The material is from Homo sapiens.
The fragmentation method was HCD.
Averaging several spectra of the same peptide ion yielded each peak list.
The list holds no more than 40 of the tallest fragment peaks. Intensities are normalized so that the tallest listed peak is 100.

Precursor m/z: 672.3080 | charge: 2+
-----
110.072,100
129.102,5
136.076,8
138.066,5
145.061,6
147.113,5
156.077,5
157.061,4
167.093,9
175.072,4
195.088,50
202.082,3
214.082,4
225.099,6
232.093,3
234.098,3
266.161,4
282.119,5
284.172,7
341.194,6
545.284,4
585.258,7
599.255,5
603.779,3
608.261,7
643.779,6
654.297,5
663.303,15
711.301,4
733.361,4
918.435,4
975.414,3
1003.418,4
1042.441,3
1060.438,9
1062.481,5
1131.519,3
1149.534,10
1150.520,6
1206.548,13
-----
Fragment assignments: 147.113: y1 +K | 284.172: y2 +H | 341.194: y3 +G | 545.284: y5 +GF | 733.361: y7 +ST | 918.435: y9 +GQ | 1149.534: y12 +SGS | 1206.548: y13 +G | 603.779: y13^2 | 195.088: b2 +HG | 282.119: b3 +S | 1003.418: b11 | 1060.438: b12 +G | 599.255: b13^2 +H | 129.102: y1-H2O | 266.161: y2-H2O | 1131.519: y12-H2O | 1042.441: b12-H2O | 167.093: a2 | 975.414: a11 | 663.303: prec-H2O^2 | 145.061: internal GS | 202.082: internal GSG | 214.082: internal SGS-H2O | 232.093: internal SGS | 110.072: immonium H | 1150.520: y12 isotope
Candidates: {"HGSGSGQSTGFGHK": "high, 99%"}
Elemental formula: C55H82N20O20
Calculated monoisotopic mass: 1342.6014 Da
Intensity explained: 81%
Stretches of unproven order: G4-S5, G6-Q7, S8-T9, G10-F11